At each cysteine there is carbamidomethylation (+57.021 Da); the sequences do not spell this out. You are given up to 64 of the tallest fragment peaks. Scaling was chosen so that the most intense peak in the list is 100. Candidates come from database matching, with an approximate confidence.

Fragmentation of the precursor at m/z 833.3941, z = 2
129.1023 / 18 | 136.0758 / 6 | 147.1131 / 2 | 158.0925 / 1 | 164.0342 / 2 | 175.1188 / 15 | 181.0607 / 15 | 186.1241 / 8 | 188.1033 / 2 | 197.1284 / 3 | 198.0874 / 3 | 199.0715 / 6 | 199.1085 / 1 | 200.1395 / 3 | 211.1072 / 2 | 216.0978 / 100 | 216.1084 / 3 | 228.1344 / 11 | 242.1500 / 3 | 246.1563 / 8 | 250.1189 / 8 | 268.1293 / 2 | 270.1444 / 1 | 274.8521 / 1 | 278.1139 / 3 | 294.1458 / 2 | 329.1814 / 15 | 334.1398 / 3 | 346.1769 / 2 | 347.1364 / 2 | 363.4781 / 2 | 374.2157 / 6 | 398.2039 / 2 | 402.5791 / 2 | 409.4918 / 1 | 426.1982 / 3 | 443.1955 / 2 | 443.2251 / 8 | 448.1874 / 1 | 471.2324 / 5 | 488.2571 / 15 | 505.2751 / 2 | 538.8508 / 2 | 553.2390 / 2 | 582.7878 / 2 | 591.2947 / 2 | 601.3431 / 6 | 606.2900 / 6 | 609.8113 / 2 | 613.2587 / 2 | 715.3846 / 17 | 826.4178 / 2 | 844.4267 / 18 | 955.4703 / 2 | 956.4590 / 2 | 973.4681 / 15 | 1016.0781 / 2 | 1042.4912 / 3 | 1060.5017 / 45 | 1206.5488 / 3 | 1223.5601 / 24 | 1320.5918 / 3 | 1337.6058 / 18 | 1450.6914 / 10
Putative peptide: SQLNYSEENLNQAR - 99%
Modified residues: none
Chemical formula: C68H108N22O27
Explained intensity: 81%
Source protein: Cysteine--tRNA ligase (cysS, B6EH43)
Location: 302-315
Protein's organism: Aliivibrio salmonicida
Peak assignments:
imm Y 136.0758
y1-NH3 158.0925
y1 175.1188
a2 188.1033
b2-H2O 198.0874
b2-NH3 199.0715
internal LN-CO 200.1395
b2 216.0978
internal LN 228.1344
internal QL 242.1500
y2 246.1563
internal NY-CO 250.1189
internal NY 278.1139
b3 329.1814
y3 374.2157
b4-NH3 426.1982
b4 443.2251
y4-NH3 471.2324
y4 488.2571
y5 601.3431
b5 606.2900
y6 715.3846
y7-H2O 826.4178
y7 844.4267
y8 973.4681
y9-H2O 1042.4912
y9 1060.5017
y10-NH3 1206.5488
y10 1223.5601
y11-NH3 1320.5918
y11 1337.6058
y12 1450.6914

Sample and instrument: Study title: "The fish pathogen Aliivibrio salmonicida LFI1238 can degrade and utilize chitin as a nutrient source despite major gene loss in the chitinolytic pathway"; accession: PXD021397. Sample origin: Aliivibrio salmonicida LFI1238. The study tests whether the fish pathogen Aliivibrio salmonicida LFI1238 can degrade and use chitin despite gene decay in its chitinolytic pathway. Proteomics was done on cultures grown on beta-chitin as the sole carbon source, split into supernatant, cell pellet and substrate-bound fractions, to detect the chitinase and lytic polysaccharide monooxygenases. Proteins were subjected to digestion with trypsin. MS instrument: Q Exactive | fragmentation: HCD.